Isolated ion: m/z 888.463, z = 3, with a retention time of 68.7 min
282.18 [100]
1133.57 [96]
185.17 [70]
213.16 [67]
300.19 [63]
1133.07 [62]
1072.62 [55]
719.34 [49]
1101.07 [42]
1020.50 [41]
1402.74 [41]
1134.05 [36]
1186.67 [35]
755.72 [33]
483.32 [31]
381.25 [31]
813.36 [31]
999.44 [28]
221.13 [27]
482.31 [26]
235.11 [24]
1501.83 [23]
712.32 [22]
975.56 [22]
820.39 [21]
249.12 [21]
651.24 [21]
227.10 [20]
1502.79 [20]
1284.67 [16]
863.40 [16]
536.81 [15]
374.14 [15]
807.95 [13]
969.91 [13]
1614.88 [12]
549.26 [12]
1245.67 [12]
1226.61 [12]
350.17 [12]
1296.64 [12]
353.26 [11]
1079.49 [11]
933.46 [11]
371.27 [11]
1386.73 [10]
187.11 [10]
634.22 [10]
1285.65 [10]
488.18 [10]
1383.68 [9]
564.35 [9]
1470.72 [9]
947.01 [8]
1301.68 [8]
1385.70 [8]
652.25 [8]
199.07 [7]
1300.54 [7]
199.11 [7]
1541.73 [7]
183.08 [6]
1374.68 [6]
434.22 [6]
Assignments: 564.35 -> y4; 975.56 -> y8; 1072.62 -> y9 +P; 536.81 -> y9++; 1186.67 -> y10 +N; 1301.68 -> y11 +D; 1402.74 -> y12 +T; 1614.88 -> y14 +LV; 807.95 -> y14++; 1133.07 -> y19++; 213.16 -> b2 +LV; 300.19 -> b3 +S; 1284.67 -> y11-NH3; 1385.70 -> y12-NH3; 1101.07 -> y19-CH4SO++; 282.18 -> b3-H2O; 381.25 -> b4-H2O; 185.17 -> a2; 187.11 -> VS internal; 199.11 -> PE-CO internal; 227.10 -> PE internal; 374.14 -> PEM(+15.99) internal; 488.18 -> PEM(+15.99)N internal; 1133.57 -> y19++ isotope
Peptide call: LVSVPEM(+15.99)NYLVTDNPPKGELYLR - near certain, 99%
Modifications: oxidation on M7
Calculated mass: 2662.3676 Da
Share of listed intensity explained: 55%
Source protein: Long-chain-fatty-acid--CoA ligase (PF3D7_0525100, Q8I3L4)
Organism: Plasmodium falciparum
Order not shown by the fragments: L1-V2, P5-Y9, L10-V11, P16-E19, L20-R23

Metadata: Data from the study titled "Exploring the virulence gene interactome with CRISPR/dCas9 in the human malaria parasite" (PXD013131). The specimen is from Plasmodium falciparum 3D7. Recorded for this sample: strain: 3D7. Proteins were proteolysed with trypsin. Acquisition: HCD on Q Exactive HF-X.